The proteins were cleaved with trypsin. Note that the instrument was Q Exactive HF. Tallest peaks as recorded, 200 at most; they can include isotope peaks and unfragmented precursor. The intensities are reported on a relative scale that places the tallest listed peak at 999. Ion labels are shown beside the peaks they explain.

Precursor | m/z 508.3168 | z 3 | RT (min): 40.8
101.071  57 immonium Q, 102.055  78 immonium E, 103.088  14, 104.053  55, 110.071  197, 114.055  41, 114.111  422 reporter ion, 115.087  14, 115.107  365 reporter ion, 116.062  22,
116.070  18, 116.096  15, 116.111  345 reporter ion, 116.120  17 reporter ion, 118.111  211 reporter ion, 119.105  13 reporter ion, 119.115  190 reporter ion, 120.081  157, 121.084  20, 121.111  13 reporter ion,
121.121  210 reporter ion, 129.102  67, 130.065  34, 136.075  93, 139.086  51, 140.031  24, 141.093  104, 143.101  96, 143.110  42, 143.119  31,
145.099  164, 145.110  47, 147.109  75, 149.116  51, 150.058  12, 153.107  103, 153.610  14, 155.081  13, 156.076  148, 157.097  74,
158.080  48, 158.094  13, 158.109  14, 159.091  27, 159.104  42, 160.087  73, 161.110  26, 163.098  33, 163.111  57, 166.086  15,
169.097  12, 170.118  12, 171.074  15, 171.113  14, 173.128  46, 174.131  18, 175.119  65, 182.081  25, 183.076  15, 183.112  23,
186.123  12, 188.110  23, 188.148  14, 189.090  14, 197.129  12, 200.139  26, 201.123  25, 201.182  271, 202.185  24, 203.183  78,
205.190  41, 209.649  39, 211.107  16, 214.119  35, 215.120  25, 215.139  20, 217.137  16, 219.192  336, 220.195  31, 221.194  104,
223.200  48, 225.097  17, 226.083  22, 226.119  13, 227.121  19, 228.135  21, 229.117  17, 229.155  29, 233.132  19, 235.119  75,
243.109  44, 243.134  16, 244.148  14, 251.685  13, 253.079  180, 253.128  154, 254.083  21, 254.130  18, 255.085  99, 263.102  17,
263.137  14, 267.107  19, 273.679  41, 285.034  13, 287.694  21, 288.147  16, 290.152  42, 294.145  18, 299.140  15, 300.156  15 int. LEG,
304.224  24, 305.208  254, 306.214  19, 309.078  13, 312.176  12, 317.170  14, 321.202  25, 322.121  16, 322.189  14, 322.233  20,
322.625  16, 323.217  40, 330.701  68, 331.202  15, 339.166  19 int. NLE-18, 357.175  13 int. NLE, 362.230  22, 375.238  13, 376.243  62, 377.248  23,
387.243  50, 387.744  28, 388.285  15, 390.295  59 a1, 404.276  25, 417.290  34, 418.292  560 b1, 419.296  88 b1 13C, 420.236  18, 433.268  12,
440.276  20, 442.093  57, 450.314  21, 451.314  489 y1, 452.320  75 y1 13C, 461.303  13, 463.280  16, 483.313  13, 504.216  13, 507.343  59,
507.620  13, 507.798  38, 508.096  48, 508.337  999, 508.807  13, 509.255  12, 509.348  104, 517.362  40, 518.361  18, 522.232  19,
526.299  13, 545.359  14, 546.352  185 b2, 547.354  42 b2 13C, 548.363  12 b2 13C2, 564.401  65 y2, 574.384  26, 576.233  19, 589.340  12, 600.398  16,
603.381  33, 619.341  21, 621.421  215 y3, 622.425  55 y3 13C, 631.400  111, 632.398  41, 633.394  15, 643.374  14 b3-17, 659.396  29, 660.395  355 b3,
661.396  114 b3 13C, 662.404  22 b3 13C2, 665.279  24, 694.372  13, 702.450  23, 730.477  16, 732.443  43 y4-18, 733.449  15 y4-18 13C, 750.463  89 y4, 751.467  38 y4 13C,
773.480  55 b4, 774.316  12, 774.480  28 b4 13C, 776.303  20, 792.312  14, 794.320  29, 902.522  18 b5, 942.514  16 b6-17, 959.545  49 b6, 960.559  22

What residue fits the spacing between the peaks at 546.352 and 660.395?
Gap of 114.043 observed, consistent with residue mass 114.043 for asparagine (N).

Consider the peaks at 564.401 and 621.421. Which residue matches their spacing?
The spacing of 57.020 matches glycine (G), whose residue mass is 57.021.

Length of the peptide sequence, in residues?
It contains 8 residues.

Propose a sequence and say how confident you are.
[+304.2054]-IQNLEGLK[+304.2054] (0.99)

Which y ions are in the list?
y1, y2, y3 and y4.

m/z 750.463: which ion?
m/z 750.463 is assigned as y4, that is, the last 4 residues (EGLK), charge 1+.

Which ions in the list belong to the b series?
b1, b2, b3, b4, b5 and b6.

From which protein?
I-connectin (C7M84_016128, A0A423SNX9), residues 272 to 279; number of other genes with the same peptide: 1.